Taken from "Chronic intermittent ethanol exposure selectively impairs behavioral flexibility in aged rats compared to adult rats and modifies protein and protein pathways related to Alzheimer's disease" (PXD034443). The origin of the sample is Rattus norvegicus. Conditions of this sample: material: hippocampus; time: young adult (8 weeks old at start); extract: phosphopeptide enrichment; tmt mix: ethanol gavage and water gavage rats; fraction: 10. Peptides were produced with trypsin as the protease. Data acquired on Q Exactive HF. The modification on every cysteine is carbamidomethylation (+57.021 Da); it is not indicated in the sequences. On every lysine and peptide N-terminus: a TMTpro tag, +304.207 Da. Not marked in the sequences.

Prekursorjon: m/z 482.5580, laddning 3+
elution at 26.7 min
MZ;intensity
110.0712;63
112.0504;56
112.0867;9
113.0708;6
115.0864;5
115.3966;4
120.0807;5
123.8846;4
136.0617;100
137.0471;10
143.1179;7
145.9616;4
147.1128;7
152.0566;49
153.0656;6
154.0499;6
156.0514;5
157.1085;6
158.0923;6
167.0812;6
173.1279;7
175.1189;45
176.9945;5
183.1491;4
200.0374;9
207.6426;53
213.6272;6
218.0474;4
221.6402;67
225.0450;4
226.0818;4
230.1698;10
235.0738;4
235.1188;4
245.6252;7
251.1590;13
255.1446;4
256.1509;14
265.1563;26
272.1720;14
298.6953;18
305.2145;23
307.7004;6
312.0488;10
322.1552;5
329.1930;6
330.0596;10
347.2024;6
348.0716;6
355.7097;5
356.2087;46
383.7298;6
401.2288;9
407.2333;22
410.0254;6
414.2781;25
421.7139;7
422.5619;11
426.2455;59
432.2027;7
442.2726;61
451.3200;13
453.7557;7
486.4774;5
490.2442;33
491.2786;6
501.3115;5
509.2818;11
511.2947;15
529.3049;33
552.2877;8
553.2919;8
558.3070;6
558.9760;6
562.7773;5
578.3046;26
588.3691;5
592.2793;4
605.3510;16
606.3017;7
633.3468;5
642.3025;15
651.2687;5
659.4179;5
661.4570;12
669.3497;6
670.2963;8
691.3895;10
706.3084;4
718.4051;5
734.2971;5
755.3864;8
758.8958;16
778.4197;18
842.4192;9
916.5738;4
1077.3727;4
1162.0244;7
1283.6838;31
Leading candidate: HSIS[+79.9663]M[+15.9949]PAM[+15.9949]R (prob. 0.98)
Share of listed intensity explained: 40%; Measured neutral mass: 1444.652 Da; Order not fixed by the main ion series: I3-M5, P6-A7
Marked peaks: {"175.1189": "y1", "322.1552": "y2", "490.2442": "y4", "245.6252": "y4^2+", "442.2726": "b1", "221.6402": "b1^2+", "529.3049": "b2", "265.1563": "b2^2+", "157.1085": "y1-H2O", "158.0923": "y1-NH3", "153.0656": "y2-NH3^2+", "329.1930": "y3-CH4SO", "426.2455": "y4-CH4SO", "213.6272": "y4-CH4SO^2+", "511.2947": "b2-H2O", "256.1509": "b2-H2O^2+", "356.2087": "b4-H3PO4^2+", "414.2781": "a1", "501.3115": "a2", "110.0712": "H immonium", "112.0867": "R-NH3 immonium", "305.2145": "tag ion"}